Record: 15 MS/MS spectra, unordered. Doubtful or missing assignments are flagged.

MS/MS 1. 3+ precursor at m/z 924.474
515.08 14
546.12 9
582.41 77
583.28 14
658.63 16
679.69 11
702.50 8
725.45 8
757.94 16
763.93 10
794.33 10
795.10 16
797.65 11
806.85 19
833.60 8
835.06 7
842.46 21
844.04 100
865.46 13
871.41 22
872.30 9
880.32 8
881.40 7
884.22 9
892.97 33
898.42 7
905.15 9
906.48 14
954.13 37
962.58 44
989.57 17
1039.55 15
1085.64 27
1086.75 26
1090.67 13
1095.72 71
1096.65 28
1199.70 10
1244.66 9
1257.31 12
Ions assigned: 582.41 -> y6; 794.33 -> y8; 865.46 -> y9; 1085.64 -> y11; 1244.66 -> b9; 658.63 -> b10(2+); 757.94 -> b12(2+); 844.04 -> b14(2+); 954.13 -> b16(2+); 989.57 -> b17(2+); 1095.72 -> b19(2+); 880.32 -> b6-NH3; 835.06 -> b14-H2O(2+); 515.08 -> y10(2+) or b3; 583.28 -> y6 isotope
Peptide call: (tmt)-VADREPSFLAAQGN(deam)GYAPDGPPGVR
Posterior probability: 0.85
Competing matches: none in contention

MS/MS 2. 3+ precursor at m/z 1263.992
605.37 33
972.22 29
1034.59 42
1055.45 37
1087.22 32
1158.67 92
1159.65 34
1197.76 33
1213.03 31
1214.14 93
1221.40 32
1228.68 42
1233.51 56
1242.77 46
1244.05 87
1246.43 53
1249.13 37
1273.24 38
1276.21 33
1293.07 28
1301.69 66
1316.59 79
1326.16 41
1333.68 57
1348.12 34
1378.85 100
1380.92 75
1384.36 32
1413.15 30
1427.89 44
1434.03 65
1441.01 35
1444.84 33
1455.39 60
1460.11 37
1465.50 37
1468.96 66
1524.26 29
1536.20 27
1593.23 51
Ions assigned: 1158.67 -> y9; 1378.85 -> y23(2+); 1536.20 -> y26(2+); 1593.23 -> y27(2+); 605.37 -> b3; 1034.59 -> b7; 1316.59 -> b21(2+); 1159.65 -> y9 isotope
Peptide call: (tmt)-FLDNSLDTVLN(deam)RPPGFLQVC(cam)DWLYPLVPDR
Posterior probability: 0.40
Competing matches: (tmt)-FLDNSLDTVLNRPPGFLQVC(cam)DWLYPLVPDR via the M+1 peak (0.20); (tmt)-FLDNSLDTVLNRPPGFLQ(deam)VC(cam)DWLYPLVPDR (0.15)

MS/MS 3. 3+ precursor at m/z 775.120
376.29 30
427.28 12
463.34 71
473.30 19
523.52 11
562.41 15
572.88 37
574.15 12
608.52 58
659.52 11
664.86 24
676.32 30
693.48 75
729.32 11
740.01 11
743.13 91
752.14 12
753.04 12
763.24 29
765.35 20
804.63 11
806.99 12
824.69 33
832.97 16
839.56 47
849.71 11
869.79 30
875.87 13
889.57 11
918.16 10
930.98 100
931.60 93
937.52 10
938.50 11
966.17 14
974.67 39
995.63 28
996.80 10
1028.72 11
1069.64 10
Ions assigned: 376.29 -> y1; 463.34 -> y2; 562.41 -> y3; 676.32 -> y4; 839.56 -> y5; 938.50 -> y6; 995.63 -> y7; 523.52 -> b8(2+); 572.88 -> b9(2+); 608.52 -> b10(2+); 664.86 -> b11(2+); 693.48 -> b12(2+); 743.13 -> b13(2+); 824.69 -> b14(2+); 930.98 -> b16(2+); 974.67 -> b17(2+); 473.30 -> a3; 996.80 -> y7 isotope
Peptide call: (tmt)-SIAAYNPVVALGVYNVSK(tmt)
Posterior probability: 0.90
Competing matches: none in contention

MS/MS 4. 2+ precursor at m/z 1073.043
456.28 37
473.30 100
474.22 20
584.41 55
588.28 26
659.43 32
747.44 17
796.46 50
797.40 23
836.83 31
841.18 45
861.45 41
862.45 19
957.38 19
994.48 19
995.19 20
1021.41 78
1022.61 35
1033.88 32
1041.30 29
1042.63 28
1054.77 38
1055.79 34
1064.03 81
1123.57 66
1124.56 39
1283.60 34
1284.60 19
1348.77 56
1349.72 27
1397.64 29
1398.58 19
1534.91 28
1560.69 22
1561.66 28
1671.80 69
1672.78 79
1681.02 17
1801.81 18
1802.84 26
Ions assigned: 473.30 -> y4; 588.28 -> y5; 659.43 -> y6; 796.46 -> y7; 1123.57 -> y10; 1283.60 -> y11; 1397.64 -> y12; 1560.69 -> y13; 1801.81 -> y15; 456.28 -> b2; 584.41 -> b3; 747.44 -> b4; 861.45 -> b5; 1021.41 -> b6; 1348.77 -> b9; 1671.80 -> b12; 1064.03 -> prec-H2O(2+); 474.22 -> y4 isotope; 797.40 -> y7 isotope; 862.45 -> b5 isotope; 1124.56 -> y10 isotope; 1284.60 -> y11 isotope; 1349.72 -> b9 isotope; 1398.58 -> y12 isotope; 1672.78 -> b12 isotope
Peptide call: (tmt)-LLQYNC(cam)PTEHADLQGR via the M+1 peak
Posterior probability: 0.99
Competing matches: none in contention

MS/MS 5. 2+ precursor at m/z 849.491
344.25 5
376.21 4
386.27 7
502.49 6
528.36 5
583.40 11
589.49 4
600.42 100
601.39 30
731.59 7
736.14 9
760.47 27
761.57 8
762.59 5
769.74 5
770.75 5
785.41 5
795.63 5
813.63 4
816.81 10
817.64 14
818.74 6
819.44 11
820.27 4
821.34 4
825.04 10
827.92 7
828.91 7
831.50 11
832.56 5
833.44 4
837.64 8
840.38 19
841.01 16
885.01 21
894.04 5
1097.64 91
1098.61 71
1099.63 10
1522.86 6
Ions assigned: no ion series assigned
Peptide call: unknown

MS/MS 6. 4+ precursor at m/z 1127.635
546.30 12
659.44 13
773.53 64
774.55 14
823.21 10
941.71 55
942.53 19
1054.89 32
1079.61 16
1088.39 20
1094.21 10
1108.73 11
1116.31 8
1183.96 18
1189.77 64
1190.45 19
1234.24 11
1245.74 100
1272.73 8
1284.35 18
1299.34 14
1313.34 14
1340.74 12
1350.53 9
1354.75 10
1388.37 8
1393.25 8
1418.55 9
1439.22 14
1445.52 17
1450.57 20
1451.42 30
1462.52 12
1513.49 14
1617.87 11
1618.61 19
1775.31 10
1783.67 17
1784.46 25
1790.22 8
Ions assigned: 1340.74 -> y11; 1054.89 -> y16(2+); 1462.52 -> y21(2+); 1617.87 -> y24(2+); 1783.67 -> y27(2+); 1189.77 -> y27(3+); 1245.74 -> y29(3+); 546.30 -> b3; 659.44 -> b4; 773.53 -> b5; 1272.73 -> b10; 1313.34 -> b20(2+); 1108.73 -> y9-H2O; 941.71 -> b7 or y14(2+); 774.55 -> b5 isotope
Peptide call: (tmt)-TQSLNPAPFSPLTAQQMK(tmt)PEK(tmt)PSTLQRPQETVIR via the M+1 peak
Posterior probability: 0.90
Competing matches: none in contention

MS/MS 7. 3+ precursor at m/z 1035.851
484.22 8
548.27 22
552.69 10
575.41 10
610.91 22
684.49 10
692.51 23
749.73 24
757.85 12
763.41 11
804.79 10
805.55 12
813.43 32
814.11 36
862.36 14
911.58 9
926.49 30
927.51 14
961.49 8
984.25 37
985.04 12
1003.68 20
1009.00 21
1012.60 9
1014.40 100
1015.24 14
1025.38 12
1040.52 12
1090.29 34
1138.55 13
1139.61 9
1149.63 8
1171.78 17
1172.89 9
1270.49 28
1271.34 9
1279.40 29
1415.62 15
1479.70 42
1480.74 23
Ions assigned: 548.27 -> y4; 763.41 -> y6; 1025.38 -> y8; 1138.55 -> y9; 1479.70 -> y12; 684.49 -> b4; 911.58 -> b6; 1012.60 -> b7; 1149.63 -> b8; 575.41 -> b8(2+); 610.91 -> b9(2+); 749.73 -> b11(2+); 813.43 -> b12(2+); 862.36 -> b13(2+); 984.25 -> b15(2+); 1040.52 -> b16(2+); 1090.29 -> b17(2+); 1171.78 -> b18(2+); 1279.40 -> b20(2+); 926.49 -> y7 or b14(2+); 1139.61 -> y9 isotope; 1480.74 -> y12 isotope
Peptide call: (tmt)-NLNIINTHAYNQPEDLVYSQPEM(ox)R via the M+1 peak
Posterior probability: 0.95
Competing matches: none in contention

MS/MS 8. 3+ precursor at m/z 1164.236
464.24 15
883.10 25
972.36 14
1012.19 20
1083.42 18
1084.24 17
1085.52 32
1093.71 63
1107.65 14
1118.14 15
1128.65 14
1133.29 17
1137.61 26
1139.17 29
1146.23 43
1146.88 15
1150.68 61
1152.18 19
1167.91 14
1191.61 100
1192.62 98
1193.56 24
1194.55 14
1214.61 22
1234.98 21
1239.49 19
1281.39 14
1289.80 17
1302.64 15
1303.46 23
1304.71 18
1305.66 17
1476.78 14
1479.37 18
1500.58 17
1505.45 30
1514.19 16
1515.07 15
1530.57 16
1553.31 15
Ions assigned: 464.24 -> y4; 1191.61 -> y11; 1214.61 -> b8; 883.10 -> b13(2+); 1012.19 -> b15(2+); 1093.71 -> b16(2+); 1514.19 -> b24(2+)
Peptide call: (tmt)-C(cam)LIDQELLSMANFEEYIPLDSDTVSTTR via the M+1 peak
Posterior probability: 0.20
Competing matches: (tmt)-C(cam)LIDQELLSMAN(deam)FEEYIPLDSDTVSTTR (0.20)
The extra dalton could be deamidation or an isotope peak.

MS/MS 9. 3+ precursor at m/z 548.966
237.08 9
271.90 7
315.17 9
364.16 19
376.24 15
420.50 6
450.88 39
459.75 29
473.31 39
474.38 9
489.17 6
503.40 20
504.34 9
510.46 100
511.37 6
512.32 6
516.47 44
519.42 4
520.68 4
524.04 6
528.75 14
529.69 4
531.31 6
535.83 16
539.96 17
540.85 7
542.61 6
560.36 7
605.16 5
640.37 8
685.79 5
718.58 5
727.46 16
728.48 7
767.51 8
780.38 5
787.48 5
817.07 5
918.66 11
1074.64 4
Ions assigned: 376.24 -> y1; 473.31 -> y2; 237.08 -> y2(2+); 640.37 -> y3; 727.46 -> y4; 364.16 -> y4(2+); 520.68 -> y7(2+); 718.58 -> b4; 918.66 -> b6; 459.75 -> b6(2+); 503.40 -> b7(2+); 271.90 -> y3-H3PO4(2+); 315.17 -> y4-H3PO4(2+); 787.48 -> b5-H2O; 450.88 -> b6-H2O(2+); 1074.64 -> b8-H3PO4; 516.47 -> prec-H3PO4(3+); 474.38 -> y2 isotope; 728.48 -> y4 isotope
Peptide call: (tmt)-MPFLSISS(ph)PK(tmt)
Posterior probability: 0.95
Competing matches: none in contention

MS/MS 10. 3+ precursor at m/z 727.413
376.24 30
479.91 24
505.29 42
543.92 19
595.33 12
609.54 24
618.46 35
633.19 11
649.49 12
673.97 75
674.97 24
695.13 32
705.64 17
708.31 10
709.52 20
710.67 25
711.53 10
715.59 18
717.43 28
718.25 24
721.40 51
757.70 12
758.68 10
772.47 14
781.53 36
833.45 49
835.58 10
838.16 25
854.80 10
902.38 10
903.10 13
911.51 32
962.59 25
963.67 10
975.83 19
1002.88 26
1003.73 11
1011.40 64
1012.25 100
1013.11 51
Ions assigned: 376.24 -> y1; 505.29 -> y2; 618.46 -> y3; 833.45 -> y5; 962.59 -> y6; 911.51 -> y11(2+); 479.91 -> b4(2+); 543.92 -> b5(2+); 609.54 -> b6(2+); 673.97 -> b7(2+); 717.43 -> b8(2+); 781.53 -> b9(2+); 838.16 -> b10(2+); 708.31 -> b8-H2O(2+); 772.47 -> b9-H2O(2+); 721.40 -> prec-H2O(3+); 963.67 -> y6 isotope
Peptide call: (tmt)-ELK(tmt)EQMESQLEK(tmt) via the M+1 peak
Posterior probability: 0.99
Competing matches: none in contention

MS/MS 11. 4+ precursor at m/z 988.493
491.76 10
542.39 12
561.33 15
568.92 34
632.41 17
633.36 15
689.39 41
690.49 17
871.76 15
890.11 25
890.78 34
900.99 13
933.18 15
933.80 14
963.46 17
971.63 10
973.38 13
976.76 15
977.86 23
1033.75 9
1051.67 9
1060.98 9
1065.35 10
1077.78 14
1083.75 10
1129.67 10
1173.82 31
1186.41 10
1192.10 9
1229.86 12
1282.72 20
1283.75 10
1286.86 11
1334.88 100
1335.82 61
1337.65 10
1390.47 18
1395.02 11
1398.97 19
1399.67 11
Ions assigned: 1065.35 -> y18(2+); 1129.67 -> y19(2+); 1229.86 -> y21(2+); 1334.88 -> y23(2+); 890.11 -> y23(3+); 1398.97 -> y24(2+); 561.33 -> b3; 632.41 -> b4; 689.39 -> b5; 1282.72 -> b11; 1083.75 -> b19(2+) or b9; 690.49 -> b5 isotope; 1283.75 -> b11 isotope
Peptide call: (tmt)-ALFAGPPVTAQPIISEDQTAALMAHLFEM(ox)GFC(cam)DR via the M+1 peak
Posterior probability: 0.55
Competing matches: (tmt)-ALFAGPPVTAQPIISEDQTAALM(ox)AHLFEMGFC(cam)DR via the M+1 peak (0.35)
The site of the modification is ambiguous.

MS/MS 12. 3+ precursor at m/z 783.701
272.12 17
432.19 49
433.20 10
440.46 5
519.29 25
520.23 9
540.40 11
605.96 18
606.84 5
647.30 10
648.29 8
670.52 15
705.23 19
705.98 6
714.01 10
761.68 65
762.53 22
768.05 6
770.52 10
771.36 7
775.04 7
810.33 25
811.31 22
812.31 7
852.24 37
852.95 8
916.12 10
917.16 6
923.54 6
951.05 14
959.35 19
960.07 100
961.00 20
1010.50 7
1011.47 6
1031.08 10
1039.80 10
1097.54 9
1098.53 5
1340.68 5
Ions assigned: 272.12 -> y2; 432.19 -> y3; 519.29 -> y4; 647.30 -> y5; 810.33 -> y6; 923.54 -> y7; 1010.50 -> y8; 852.95 -> y14(2+); 960.07 -> y16(2+); 1097.54 -> b8; 605.96 -> b9(2+); 670.52 -> b10(2+); 714.01 -> b11(2+); 770.52 -> b12(2+); 852.24 -> b13(2+); 916.12 -> b14(2+); 959.35 -> b15(2+); 1039.80 -> b16(2+); 761.68 -> b12-H2O(2+); 433.20 -> y3 isotope; 520.23 -> y4 isotope; 1011.47 -> y8 isotope; 1098.53 -> b8 isotope
Peptide call: (tmt)-NSN(deam)VDSSYLESLYQSC(cam)PR
Posterior probability: 0.60
Competing matches: (tmt)-N(deam)SNVDSSYLESLYQSC(cam)PR (0.30)
The site of the modification is ambiguous.

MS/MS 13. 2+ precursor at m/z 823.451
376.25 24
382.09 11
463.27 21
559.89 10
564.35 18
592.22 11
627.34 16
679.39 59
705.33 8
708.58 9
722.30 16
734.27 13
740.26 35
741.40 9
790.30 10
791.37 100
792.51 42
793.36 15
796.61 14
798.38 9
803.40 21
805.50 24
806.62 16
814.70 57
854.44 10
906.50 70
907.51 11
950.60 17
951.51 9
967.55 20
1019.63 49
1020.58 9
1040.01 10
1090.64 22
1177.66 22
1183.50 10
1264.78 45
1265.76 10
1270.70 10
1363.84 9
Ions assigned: 376.25 -> y1; 463.27 -> y2; 564.35 -> y3; 679.39 -> y4; 792.51 -> y5; 906.50 -> y6; 1019.63 -> y7; 1090.64 -> y8; 1177.66 -> y9; 1264.78 -> y10; 1363.84 -> y11; 382.09 -> b4; 627.34 -> b7; 740.26 -> b8; 854.44 -> b9; 967.55 -> b10; 1183.50 -> b12; 1270.70 -> b13; 722.30 -> b8-H2O; 814.70 -> prec-H2O(2+); 741.40 -> b8 isotope; 793.36 -> y5 isotope; 907.51 -> y6 isotope; 1020.58 -> y7 isotope; 1265.76 -> y10 isotope
Peptide call: GPQVSSALNLDTSK(tmt)
Posterior probability: 0.99
Competing matches: none in contention

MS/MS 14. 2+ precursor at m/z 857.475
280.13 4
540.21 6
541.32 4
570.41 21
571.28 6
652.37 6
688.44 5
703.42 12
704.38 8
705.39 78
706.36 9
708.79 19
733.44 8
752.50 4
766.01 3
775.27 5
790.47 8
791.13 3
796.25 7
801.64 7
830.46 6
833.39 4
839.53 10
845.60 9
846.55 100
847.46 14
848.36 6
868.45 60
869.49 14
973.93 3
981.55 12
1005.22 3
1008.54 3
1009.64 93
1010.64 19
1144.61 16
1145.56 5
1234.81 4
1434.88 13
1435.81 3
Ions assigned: 280.13 -> y2; 705.39 -> y6; 868.45 -> y7; 981.55 -> y8; 1144.61 -> y9; 570.41 -> b3; 733.44 -> b4; 846.55 -> b5; 1009.64 -> b6; 1234.81 -> b8; 1434.88 -> b10; 688.44 -> y6-NH3; 571.28 -> b3 isotope; 706.36 -> y6 isotope; 847.46 -> b5 isotope; 869.49 -> y7 isotope; 1010.64 -> b6 isotope; 1145.56 -> y9 isotope; 1435.81 -> b10 isotope
Peptide call: (tmt)-NLLYIYPQSLNF
Posterior probability: 0.99
Competing matches: none in contention

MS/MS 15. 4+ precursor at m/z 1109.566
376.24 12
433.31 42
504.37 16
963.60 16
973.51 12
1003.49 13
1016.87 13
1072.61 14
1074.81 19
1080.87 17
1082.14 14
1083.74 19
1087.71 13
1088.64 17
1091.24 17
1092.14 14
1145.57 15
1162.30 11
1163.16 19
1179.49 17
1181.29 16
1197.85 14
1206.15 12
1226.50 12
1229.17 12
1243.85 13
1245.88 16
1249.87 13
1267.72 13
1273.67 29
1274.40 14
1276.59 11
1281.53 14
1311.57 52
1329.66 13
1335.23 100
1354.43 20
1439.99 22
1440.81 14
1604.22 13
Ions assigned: 376.24 -> y1; 433.31 -> y2; 504.37 -> y3; 973.51 -> y17(2+); 1439.99 -> b24(2+); 1604.22 -> b27(2+); 1083.74 -> y9-NH3; 1179.49 -> b9-NH3; 1267.72 -> a10
Peptide call: (tmt)-AMVSYGM(ox)NPVDLFEANDLFESGNMTQVQVSLLALAGK(tmt) via the M+1 peak
Posterior probability: 0.20
Competing matches: (tmt)-AMVSYGMNPVDLFEANDLFESGNM(ox)TQVQVSLLALAGK(tmt) via the M+1 peak (0.15); (tmt)-AM(ox)VSYGMNPVDLFEANDLFESGNMTQVQVSLLALAGK(tmt) via the M+1 peak (0.15); (tmt)-AMVSYGM(ox)NPVDLFEAN(deam)DLFESGNMTQVQVSLLALAGK(tmt) (0.05)

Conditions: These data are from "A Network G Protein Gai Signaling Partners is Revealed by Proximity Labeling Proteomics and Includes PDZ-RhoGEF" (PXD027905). Sample source (organism): Homo sapiens. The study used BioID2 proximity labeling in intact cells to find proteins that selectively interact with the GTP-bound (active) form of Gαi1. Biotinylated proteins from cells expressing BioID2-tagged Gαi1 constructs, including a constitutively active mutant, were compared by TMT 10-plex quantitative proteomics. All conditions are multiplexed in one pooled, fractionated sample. Reduction with DTT, chloroacetamide alkylation, trypsin digestion, C18 desalting, TMT10plex labeling, pooled, high-pH reversed-phase fractionation into 8 fractions; nano-LC C18 50 cm, Orbitrap Fusion, multinotch SPS-MS3 quantitation. Peptides were generated by digestion with trypsin. Run on Orbitrap Fusion, fragmented with CID. MS2 resolution: low (0.5 m/z tolerance).